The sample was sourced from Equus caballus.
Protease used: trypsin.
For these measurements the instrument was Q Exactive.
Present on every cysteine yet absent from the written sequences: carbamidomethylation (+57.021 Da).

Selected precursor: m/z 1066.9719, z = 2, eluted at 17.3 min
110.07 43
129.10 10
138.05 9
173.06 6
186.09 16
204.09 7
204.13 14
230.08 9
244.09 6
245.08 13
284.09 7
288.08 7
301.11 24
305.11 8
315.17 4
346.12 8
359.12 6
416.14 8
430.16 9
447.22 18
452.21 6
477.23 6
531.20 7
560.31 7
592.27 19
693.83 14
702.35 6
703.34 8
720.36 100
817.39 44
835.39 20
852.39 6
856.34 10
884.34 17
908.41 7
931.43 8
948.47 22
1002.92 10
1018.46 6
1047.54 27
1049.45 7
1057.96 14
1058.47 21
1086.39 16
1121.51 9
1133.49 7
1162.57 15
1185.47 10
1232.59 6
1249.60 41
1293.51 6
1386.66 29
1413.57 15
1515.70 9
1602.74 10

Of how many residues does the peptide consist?
A total of 19 residues.

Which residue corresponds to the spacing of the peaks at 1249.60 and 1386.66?
Spacing 137.06 -> histidine (H), residue mass 137.06.

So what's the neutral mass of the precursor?
Applying (m/z − 1.00728) × 2 yields 2131.929 Da.

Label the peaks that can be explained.
477.23 y4+, 720.36 y6+ +SR, 835.39 y7+ +D, 948.47 y8+ +I, 1047.54 y9+ +V, 1162.57 y10+ +D, 1249.60 y11+ +S, 1386.66 y12+ +H, 693.83 y12++, 1515.70 y13+ +E, 1602.74 y14+ +S, 852.39 y15++ +T, 186.09 b2+ +AN, 301.11 b3+ +D, 430.16 b4+ +E, 531.20 b5+ +T, 884.34 b8+ +SEH, 1086.39 b10+ +SD, 1185.47 b11+ +V, 1413.57 b13+ +ID, 129.10 y1-H2O+, 702.35 y6-H2O+, 703.34 y6-NH3+, 817.39 y7-H2O+, 908.41 y16-NH3++, 284.09 b3-NH3+, 856.34 a8+, 1057.96 prec-H2O++, 1058.47 prec-NH3++, 230.08 int(ND), 244.09 int(EN), 245.08 int(DE), 346.12 int(DET), 359.12 int(NDE), 110.07 Imm-H

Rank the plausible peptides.
* ANDETSEHSDVIDSRENSK: near certain, 99%

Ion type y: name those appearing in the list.
y4, y6, y7, y8, y9, y10, y11, y12, y13, y14 and y15.